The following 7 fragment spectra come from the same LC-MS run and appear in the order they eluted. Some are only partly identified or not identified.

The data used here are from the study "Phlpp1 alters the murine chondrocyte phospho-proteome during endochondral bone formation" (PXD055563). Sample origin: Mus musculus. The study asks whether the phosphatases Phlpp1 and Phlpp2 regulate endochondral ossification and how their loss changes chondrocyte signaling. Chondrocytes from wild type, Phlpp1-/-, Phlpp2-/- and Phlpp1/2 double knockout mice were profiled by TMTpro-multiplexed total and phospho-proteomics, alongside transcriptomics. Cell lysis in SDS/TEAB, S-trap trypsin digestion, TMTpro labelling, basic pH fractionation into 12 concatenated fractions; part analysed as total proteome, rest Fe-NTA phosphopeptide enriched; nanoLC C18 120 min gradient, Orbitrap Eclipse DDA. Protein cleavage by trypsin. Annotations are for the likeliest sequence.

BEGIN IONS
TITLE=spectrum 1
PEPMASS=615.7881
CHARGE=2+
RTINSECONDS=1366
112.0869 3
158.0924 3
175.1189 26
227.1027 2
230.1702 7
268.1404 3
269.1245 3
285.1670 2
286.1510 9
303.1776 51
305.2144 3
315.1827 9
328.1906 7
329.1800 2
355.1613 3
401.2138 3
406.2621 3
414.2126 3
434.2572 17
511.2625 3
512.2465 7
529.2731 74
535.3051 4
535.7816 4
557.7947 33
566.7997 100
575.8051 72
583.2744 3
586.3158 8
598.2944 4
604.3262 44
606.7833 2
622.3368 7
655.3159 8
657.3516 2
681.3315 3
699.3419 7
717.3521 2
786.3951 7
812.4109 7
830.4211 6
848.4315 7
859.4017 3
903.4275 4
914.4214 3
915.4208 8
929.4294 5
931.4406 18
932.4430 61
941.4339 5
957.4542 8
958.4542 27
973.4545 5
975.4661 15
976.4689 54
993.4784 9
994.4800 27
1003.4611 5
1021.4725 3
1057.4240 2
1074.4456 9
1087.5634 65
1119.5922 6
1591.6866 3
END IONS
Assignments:
m/z 175.1189: y1 +R
m/z 303.1776: y2 +Q
m/z 529.2731: y4 +PE
m/z 434.2572: b1 +(tmtpro)-E
m/z 535.3051: b2 +T
m/z 158.0924: y1-NH3
m/z 285.1670: y2-H2O
m/z 286.1510: y2-NH3
m/z 414.2126: y3-H2O
m/z 511.2625: y4-H2O
m/z 512.2465: y4-NH3
m/z 598.2944: y5-H3PO4
m/z 699.3419: y6-H3PO4
m/z 604.3262: b3-H3PO4
m/z 830.4211: b5-H3PO4
m/z 406.2621: a1
m/z 566.7997: parent-H3PO4++
m/z 606.7833: parent-H2O++
m/z 355.1613: internal PEQ
m/z 112.0869: imm. R-NH3
m/z 305.2144: intact tag
Proposed peptides:
  (tmtpro)-ETS(ph)PEQR | 99%

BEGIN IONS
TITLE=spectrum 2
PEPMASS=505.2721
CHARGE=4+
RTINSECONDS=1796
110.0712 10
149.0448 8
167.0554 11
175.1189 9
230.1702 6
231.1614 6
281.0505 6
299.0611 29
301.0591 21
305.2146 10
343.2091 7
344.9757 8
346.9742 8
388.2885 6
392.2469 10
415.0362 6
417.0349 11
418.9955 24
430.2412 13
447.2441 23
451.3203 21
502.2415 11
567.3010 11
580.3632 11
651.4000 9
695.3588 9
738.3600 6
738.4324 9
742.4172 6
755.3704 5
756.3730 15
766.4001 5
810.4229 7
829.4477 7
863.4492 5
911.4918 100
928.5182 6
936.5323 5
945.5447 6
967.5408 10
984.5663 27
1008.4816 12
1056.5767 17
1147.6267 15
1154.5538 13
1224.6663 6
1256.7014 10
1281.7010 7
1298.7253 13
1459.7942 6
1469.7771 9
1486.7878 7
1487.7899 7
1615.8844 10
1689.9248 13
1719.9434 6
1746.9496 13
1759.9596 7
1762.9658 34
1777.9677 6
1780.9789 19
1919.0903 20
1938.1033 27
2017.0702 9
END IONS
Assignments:
m/z 451.3203: y1 +K(tmtpro)
m/z 580.3632: y2 +E
m/z 651.4000: y3 +A
m/z 738.4324: y4 +S
m/z 936.5323: y6 +PT
m/z 231.1614: b1++ +(tmtpro)-R
m/z 1459.7942: y11-H3PO4
m/z 742.4172: b4-NH3
m/z 984.5663: b6-H3PO4
m/z 1469.7771: b11-H3PO4
m/z 305.2146: intact tag
Proposed peptides:
  (tmtpro)-RPSNRS(ph)PTSAEK(tmtpro) | 85%
  another sequence or form | 15%

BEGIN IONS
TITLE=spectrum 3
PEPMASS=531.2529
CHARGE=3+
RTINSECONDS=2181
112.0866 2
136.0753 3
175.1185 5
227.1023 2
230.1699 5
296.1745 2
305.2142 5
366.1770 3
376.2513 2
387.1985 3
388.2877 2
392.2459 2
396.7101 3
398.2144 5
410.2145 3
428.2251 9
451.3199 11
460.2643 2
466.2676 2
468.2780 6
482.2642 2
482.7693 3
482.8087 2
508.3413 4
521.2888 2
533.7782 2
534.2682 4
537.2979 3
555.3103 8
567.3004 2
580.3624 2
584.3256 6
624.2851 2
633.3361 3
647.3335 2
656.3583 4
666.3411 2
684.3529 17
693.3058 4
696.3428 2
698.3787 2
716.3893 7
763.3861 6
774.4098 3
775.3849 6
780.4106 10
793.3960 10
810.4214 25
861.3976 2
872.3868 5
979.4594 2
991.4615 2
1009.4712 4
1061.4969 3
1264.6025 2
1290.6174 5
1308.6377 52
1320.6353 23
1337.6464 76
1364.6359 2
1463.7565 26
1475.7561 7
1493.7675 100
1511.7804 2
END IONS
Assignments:
m/z 175.1185: y1 +R
m/z 468.2780: b1 +(tmtpro)-Y
m/z 555.3103: b2 +S
m/z 684.3529: b3 +E
m/z 533.7782: b6++ +PER
m/z 428.2251: y4-H3PO4
m/z 584.3256: y5-H3PO4
m/z 810.4214: y7-H3PO4
m/z 537.2979: b2-H2O
m/z 666.3411: b3-H2O
m/z 656.3583: a3
m/z 112.0866: imm. R-NH3
m/z 136.0753: imm. Y
m/z 305.2142: intact tag
Proposed peptides:
  (tmtpro)-YSEPERPSS(ph)R | 60%
  (tmtpro)-YSEPERPS(ph)SR | 40%

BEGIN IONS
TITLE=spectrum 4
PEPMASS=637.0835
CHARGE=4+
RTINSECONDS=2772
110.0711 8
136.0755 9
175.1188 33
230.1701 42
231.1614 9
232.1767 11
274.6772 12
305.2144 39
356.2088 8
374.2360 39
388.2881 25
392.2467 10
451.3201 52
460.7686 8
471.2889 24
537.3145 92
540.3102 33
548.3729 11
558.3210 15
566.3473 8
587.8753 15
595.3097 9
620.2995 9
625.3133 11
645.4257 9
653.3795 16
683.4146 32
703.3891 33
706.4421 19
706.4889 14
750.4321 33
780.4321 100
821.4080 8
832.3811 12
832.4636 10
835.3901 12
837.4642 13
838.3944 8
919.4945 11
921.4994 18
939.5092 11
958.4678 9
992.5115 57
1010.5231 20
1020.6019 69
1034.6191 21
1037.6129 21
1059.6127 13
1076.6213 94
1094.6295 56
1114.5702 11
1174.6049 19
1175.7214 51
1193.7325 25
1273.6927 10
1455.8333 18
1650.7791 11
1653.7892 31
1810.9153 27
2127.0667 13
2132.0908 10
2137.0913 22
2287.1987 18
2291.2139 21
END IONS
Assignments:
m/z 451.3201: y1 +K(tmtpro)
m/z 566.3473: y2 +D
m/z 653.3795: y3 +S
m/z 750.4321: y4 +P
m/z 837.4642: y5 +S
m/z 1455.8333: y8 +GK(tmtpro)E
m/z 231.1614: b1++ +(tmtpro)-R
m/z 274.6772: b2++ +S
m/z 356.2088: b3++ +Y
m/z 780.4321: b4-H3PO4
m/z 992.5115: b6-H3PO4
m/z 683.4146: a3
m/z 136.0755: imm. Y
m/z 305.2144: intact tag
Proposed peptides:
  (tmtpro)-RSYS(ph)PDGK(tmtpro)ESPSDK(tmtpro) | 98%

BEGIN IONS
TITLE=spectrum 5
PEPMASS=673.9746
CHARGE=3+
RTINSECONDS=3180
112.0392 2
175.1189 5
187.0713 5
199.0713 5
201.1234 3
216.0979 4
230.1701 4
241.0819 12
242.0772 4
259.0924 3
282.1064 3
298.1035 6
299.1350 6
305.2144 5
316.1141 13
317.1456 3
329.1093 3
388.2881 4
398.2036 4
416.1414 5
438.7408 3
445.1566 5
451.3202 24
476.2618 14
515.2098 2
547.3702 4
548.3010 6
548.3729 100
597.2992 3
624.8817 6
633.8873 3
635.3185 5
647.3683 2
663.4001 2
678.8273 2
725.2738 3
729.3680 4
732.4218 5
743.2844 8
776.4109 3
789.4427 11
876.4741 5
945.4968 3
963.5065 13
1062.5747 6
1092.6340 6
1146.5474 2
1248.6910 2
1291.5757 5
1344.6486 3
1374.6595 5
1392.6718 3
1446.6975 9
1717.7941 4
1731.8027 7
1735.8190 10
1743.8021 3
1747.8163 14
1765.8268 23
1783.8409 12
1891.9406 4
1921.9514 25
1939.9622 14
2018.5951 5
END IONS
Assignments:
m/z 451.3202: y1 +K(tmtpro)
m/z 548.3729: y2 +P
m/z 663.4001: y3 +D
m/z 259.0924: b2 +(ac)-SE
m/z 316.1141: b3 +G
m/z 445.1566: b4 +E
m/z 732.4218: y4-H3PO4
m/z 789.4427: y5-H3PO4
m/z 876.4741: y6-H3PO4
m/z 438.7408: y6-H3PO4++
m/z 963.5065: y7-H3PO4
m/z 1062.5747: y8-H3PO4
m/z 1743.8021: y14-H2O
m/z 241.0819: b2-H2O
m/z 298.1035: b3-H2O
m/z 743.2844: b7-H2O
m/z 187.0713: internal EG
m/z 201.1234: internal TV
m/z 216.0979: internal SQ
m/z 299.1350: internal SQT-H2O
m/z 317.1456: internal SQT
m/z 305.2144: intact tag
Proposed peptides:
  (ac)-SEGESQTVVSSGS(ph)DPK(tmtpro) | 95%

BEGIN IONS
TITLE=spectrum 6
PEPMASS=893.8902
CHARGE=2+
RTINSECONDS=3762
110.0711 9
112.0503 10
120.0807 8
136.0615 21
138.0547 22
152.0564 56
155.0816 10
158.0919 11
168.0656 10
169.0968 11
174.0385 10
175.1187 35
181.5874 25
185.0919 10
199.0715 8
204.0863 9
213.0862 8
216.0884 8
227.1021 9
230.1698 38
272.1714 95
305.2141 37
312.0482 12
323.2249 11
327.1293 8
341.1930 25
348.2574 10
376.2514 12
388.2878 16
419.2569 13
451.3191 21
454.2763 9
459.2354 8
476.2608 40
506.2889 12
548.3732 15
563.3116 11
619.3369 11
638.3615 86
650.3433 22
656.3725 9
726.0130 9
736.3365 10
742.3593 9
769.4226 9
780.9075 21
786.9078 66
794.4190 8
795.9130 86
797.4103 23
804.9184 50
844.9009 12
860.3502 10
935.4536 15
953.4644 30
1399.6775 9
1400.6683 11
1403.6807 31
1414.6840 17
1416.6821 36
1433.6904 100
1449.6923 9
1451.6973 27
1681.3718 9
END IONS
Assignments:
m/z 175.1187: y1 +R
m/z 272.1714: y2 +P
m/z 736.3365: y6
m/z 419.2569: b1 +(tmtpro)-N
m/z 506.2889: b2 +S
m/z 563.3116: b3 +G
m/z 650.3433: b4 +S
m/z 797.4103: b5 +F
m/z 158.0919: y1-NH3
m/z 341.1930: y3-H3PO4
m/z 454.2763: y4-H3PO4
m/z 638.3615: y6-H3PO4
m/z 953.4644: b7-H3PO4
m/z 844.9009: parent-H3PO4++
m/z 120.0807: imm. F
m/z 305.2141: intact tag
Proposed peptides:
  (tmtpro)-NSGSFSS(ph)PSIS(ph)PR | 90%
  (tmtpro)-NSGSFS(ph)SPSIS(ph)PR | 10%

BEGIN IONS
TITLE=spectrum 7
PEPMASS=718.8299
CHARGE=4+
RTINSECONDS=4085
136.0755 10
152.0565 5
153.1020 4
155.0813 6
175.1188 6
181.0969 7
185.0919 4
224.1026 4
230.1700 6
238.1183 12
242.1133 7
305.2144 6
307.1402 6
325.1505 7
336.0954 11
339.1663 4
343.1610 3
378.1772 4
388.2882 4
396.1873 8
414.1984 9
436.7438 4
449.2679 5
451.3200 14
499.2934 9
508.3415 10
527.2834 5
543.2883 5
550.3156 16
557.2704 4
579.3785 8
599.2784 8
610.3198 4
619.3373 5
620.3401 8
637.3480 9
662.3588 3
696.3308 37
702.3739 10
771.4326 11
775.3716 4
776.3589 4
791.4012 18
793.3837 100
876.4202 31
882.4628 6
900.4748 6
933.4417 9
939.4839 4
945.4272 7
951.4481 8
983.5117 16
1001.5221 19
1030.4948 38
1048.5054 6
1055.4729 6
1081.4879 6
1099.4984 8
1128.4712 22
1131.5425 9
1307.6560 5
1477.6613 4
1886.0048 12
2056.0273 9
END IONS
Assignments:
m/z 175.1188: y1 +R
m/z 599.2784: y5
m/z 696.3308: y6 +P
m/z 793.3837: y7 +P
m/z 1128.4712: y10 +PGT(ph)
m/z 449.2679: b2 +(tmtpro)-SG
m/z 550.3156: b3 +T
m/z 637.3480: b4 +S
m/z 775.3716: y7-H2O
m/z 776.3589: y7-NH3
m/z 876.4202: y8-H3PO4
m/z 933.4417: y9-H3PO4
m/z 1030.4948: y10-H3PO4
m/z 1131.5425: y11-H3PO4
m/z 619.3373: b4-H2O
m/z 1099.4984: b8-H2O
m/z 155.0813: internal PG
m/z 185.0919: internal PS
m/z 224.1026: internal PGS-H2O
m/z 242.1133: internal PGS
m/z 336.0954: internal PGT(ph)
m/z 343.1610: internal TPGS
m/z 414.1984: internal PGSTA
m/z 527.2834: internal PGSTAI
m/z 136.0755: imm. Y
m/z 305.2144: intact tag
Proposed peptides:
  (tmtpro)-SGTST(ph)PTTPGSTAITPGT(ph)PPSYSSR | 80%
  (tmtpro)-SGTSTPTT(ph)PGSTAITPGT(ph)PPSYSSR | 5%
  another sequence or form | 15%